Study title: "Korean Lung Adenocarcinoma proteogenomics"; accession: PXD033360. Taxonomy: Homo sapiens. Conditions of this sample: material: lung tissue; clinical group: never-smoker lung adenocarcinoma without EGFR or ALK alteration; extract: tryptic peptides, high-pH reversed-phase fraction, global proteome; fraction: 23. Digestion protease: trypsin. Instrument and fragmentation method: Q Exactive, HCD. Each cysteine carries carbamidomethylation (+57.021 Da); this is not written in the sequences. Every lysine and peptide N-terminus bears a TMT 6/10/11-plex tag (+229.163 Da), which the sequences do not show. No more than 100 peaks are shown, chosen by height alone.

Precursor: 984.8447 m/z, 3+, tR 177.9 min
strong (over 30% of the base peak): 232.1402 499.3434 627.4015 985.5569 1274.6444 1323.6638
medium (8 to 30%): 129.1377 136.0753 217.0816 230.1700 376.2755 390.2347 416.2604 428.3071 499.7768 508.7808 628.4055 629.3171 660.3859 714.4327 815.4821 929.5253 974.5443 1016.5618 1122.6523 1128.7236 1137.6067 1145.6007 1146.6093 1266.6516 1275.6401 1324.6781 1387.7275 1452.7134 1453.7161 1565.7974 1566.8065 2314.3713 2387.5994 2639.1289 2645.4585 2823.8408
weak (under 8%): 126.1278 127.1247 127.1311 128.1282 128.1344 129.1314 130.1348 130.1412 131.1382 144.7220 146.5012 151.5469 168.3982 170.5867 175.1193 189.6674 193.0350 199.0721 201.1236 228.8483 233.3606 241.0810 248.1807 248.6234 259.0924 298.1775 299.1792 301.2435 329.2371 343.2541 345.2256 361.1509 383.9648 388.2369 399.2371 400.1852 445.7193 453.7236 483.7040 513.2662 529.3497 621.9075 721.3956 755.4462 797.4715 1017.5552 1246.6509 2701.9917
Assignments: 175.1193 y1 | 232.1402 y2 | 345.2256 y3 | 416.2604 y4 | 529.3497 y5 | 660.3859 y6 | 974.5443 y9 | 1137.6067 y10 | 1266.6516 y11 | 1323.6638 y12 | 1452.7134 y13 | 1565.7974 y14 | 329.2371 b1 | 428.3071 b2 | 499.3434 b3 | 627.4015 b4 | 714.4327 b5 | 815.4821 b6 | 929.5253 b7 | 1016.5618 b8 | 1145.6007 b9 | 1274.6444 b10 | 1387.7275 b11 | 399.2371 y4-NH3 | 797.4715 b6-H2O | 301.2435 a1 | 1246.6509 a10 | 199.0721 int SE-H2O | 201.1236 int TV | 217.0816 int SE | 241.0810 int EE-H2O | 259.0924 int EE | 136.0753 Y immonium | 230.1700 whole tag | 126.1278 reporter ion | 127.1247 reporter ion | 127.1311 reporter ion | 128.1282 reporter ion | 128.1344 reporter ion | 129.1314 reporter ion | 129.1377 reporter ion | 130.1348 reporter ion | 130.1412 reporter ion | 131.1382 reporter ion | 628.4055 b4 M+1 | 1146.6093 b9 M+1 | 1275.6401 b10 M+1 | 1324.6781 y12 M+1 | 1453.7161 y13 M+1 | 1566.8065 y14 M+1
Peptide matches:
  VVAQSTNSEEIIEGEYNTVMLAIGR, 0.99
PTMs: only the fixed ones; Elemental formula: C124[13C]4H211N32[15N]O44S; Precursor error: +0.3 ppm; Cleavages seen: 22 of 24; From protein: Thioredoxin reductase 1, cytoplasmic (TXNRD1, Q16881); Residues: 419-443; Stretches of unproven order: N17-V19